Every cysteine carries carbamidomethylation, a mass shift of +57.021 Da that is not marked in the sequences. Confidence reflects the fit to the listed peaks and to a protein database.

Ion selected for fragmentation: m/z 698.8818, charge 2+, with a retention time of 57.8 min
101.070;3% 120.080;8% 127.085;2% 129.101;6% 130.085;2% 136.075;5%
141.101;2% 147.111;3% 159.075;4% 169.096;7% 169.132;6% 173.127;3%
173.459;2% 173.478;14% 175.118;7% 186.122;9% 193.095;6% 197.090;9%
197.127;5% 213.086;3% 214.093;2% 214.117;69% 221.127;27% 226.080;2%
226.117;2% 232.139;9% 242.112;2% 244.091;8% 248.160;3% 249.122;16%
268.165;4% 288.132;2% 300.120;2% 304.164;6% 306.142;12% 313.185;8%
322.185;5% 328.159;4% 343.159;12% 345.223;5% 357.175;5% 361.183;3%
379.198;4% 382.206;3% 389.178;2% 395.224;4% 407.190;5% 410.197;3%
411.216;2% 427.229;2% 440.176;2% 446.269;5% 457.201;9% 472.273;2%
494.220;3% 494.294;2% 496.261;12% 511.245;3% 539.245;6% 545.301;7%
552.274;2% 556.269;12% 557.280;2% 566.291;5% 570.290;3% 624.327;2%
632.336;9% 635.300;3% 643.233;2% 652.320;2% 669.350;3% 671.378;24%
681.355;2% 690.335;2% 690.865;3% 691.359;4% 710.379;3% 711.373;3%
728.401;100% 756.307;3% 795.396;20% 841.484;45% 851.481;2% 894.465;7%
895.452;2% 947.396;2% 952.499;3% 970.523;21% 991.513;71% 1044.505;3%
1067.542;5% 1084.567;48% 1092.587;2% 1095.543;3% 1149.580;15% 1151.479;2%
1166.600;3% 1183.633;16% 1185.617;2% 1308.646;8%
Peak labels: imm Q at 101.07, y1 at 175.12, a2 at 186.12, b2-17 at 197.09, b2 at 214.12, internal NE-18 at 226.08, internal PQ at 226.12, y2 at 232.14, internal NE at 244.09, internal IGP at 268.17, b3 at 313.19, internal NVN at 328.16, internal VNE at 343.16, y3 at 345.22, internal NEI at 357.18, b4-17 at 410.20, b4 at 427.23, y4 at 446.27, internal NVNE at 457.20, b5-17 at 539.25, b5 at 556.27, b6-17 at 652.32, b6 at 669.35, y6 at 671.38, y7-17 at 711.37, y7 at 728.40, y8 at 841.48, y9 at 970.52, y10-17 at 1067.54, y10 at 1084.57, y11-17 at 1166.60, y11 at 1183.63
Peptide: VNVNEIGPQTLGR
Estimated confidence: high
Modified residues: none; Formula: C59H101N19O20; Precursor mass error: +1.4 ppm; Matched intensity: 53%; Protein: GATOR complex protein NPRL3 (ROHU_017592, A0A498NFT9); Position in protein: 18-30; Neutral mass: 1395.749 Da; Order not shown by the fragments: V1-N2, P8-Q9
Probably mixed in: TFGTPVYSPVSSR (2+), giving b2 at 249.12, b3 at 306.14, b4 at 407.19, y5 at 545.30, y6 at 632.34, y7 at 795.40, y8 at 894.47, y9 at 991.51, y11 at 1149.58

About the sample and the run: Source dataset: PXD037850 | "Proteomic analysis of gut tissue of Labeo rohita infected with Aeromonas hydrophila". This sample is of Labeo rohita origin. The digest was prepared with trypsin. These are HCD spectra acquired on Orbitrap Fusion.